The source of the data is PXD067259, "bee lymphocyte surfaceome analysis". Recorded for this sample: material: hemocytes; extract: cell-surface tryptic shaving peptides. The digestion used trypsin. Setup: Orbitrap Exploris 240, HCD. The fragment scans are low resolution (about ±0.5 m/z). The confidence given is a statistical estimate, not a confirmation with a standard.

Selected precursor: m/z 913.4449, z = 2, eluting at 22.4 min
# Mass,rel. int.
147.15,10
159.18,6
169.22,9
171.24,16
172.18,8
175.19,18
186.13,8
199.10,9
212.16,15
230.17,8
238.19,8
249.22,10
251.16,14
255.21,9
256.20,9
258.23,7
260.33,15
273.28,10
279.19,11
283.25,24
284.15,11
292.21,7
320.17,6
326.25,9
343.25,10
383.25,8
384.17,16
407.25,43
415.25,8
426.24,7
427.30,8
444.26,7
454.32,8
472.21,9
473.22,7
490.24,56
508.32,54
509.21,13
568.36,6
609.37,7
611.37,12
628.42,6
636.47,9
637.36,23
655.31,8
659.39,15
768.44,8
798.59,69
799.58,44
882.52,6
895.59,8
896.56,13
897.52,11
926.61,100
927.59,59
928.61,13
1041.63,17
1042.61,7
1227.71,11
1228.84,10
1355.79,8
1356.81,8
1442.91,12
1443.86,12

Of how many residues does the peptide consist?
It contains 18 residues.

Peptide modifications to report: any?
Nope.

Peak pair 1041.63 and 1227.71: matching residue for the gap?
Taking the difference yields 186.08, in agreement with tryptophan (W), residue mass 186.08.

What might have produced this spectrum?
TPGQSGAWDPAVTNTPAR, probability 0.99

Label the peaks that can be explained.
926.61 → y(9)
927.59 → y(9) M+1
175.19 → y(1)
1041.63 → y(10)
171.24 → a(2)
384.17 → b(4)
659.39 → y(6)
1443.86 → y(14) M+1
1442.91 → y(14)
1227.71 → y(11)
1228.84 → y(11) M+1
343.25 → y(3)
199.10 → b(2)
326.25 → y(3)-NH3
256.20 → b(3)
238.19 → b(3)-H2O
454.32 → b(5)-NH3
427.30 → y(4)-NH3
1356.81 → y(13) M+1
1355.79 → y(13)
768.44 → b(8)-NH3
1042.61 → y(10) M+1
426.24 → y(4)-H2O
444.26 → y(4)
882.52 → b(9)-H2O
159.18 → Imm-W

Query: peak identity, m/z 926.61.
Ion y(9) is the peak at m/z 926.61: the last 9 residues (PAVTNTPAR), charge 1+.

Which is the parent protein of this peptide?
Transcription elongation factor SPT5 (LOC413814, A0A7M7G8V2), residues 881 to 898.

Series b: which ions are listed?
b2, b3 and b4.

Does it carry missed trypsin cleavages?
No missed cleavages.